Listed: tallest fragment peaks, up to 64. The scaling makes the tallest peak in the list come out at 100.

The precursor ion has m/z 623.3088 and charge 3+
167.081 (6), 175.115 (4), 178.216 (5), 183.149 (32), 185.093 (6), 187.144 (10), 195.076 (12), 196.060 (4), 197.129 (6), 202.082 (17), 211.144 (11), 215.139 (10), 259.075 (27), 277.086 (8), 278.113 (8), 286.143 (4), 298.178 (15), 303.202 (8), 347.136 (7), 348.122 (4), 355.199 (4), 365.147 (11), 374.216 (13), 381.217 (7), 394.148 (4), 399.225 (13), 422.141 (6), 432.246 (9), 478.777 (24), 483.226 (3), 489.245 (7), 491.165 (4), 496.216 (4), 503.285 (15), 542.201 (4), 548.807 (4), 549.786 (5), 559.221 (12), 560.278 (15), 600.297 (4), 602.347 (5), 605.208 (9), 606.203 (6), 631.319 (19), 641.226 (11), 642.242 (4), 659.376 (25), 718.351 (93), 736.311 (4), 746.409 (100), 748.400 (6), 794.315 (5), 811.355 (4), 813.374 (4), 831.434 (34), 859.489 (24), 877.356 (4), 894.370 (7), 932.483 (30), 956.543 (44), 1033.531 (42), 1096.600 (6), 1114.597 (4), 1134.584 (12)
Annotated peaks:
- 303.202: y3+
- 432.246: y4+
- 503.285: y5+
- 602.347: y6+
- 659.376: y7+
- 746.409: y8+
- 859.489: y9+
- 956.543: y10+
- 478.777: y10++
- 1114.597: y12+
- 277.086: b2+
- 641.226: b5+
- 1096.600: y12-H2O+
- 548.807: y12-H2O++
- 259.075: b2-H2O+
- 422.141: b3-H2O+
- 736.311: b6-H2O+
- 794.315: b7-NH3+
- 894.370: b8-H2O+
- 298.178: internal PIS
- 347.136: internal YNS-H2O
- 355.199: internal PISG
- 365.147: internal YNS
- 399.225: internal TPIS
Peptide matches:
1. EM(ox)YNSLGTPISGVAEGVK, probability 0.99
Chemical formula: C80H130N20O29S | Mass error: +0.7 ppm | Residues the ladder does not order: E1-M2, Y3-S5, G7-T8, G16-K18

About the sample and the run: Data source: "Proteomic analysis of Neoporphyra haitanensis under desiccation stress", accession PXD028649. Sampled organism(s): Pyropia haitanensis. The sample: material: thalli; treatment: desiccation to 5% relative water content. Proteins were proteolysed with trypsin. The spectra come from Orbitrap Fusion Lumos, and fragmentation was by HCD.